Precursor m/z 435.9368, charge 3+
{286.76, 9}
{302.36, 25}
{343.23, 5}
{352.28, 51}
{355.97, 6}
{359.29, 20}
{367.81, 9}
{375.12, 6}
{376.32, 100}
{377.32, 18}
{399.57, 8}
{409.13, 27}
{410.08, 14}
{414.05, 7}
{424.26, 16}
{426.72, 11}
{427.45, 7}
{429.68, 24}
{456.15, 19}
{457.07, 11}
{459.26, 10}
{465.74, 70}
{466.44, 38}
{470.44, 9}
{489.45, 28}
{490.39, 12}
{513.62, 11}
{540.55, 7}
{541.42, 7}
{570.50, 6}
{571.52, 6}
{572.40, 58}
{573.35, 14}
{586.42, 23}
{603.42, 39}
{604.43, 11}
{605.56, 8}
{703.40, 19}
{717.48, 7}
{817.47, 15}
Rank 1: (+229.16)-M(+15.99)LRGNLK(+229.16)
Certainty: speculative
Other possibilities: (+229.16)-M(+15.99)IVLNNK(+229.16) (speculative); (+229.16)-MLQTNLK(+229.16) (speculative)
Different peptides fit this precursor.
Marked peaks, assuming the first: y3(2+) (302.36), b4-H2O(2+) (343.23), b4(2+) (352.28), y1-NH3 (359.29), y1 (376.32), y5(2+) or b5(2+) (409.13), b6(2+) or y6(2+) (465.74), y2 (489.45), y3-NH3 (586.42), y3 (603.42), y3 iso1 (604.43), b4 (703.40), b5 (817.47)

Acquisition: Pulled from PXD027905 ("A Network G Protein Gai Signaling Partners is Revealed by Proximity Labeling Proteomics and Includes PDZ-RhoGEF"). Sample species: Homo sapiens. Enzyme: trypsin. Tandem mass spectra were obtained on Orbitrap Fusion by means of CID fragmentation. MS2 resolution: low (0.5 m/z tolerance).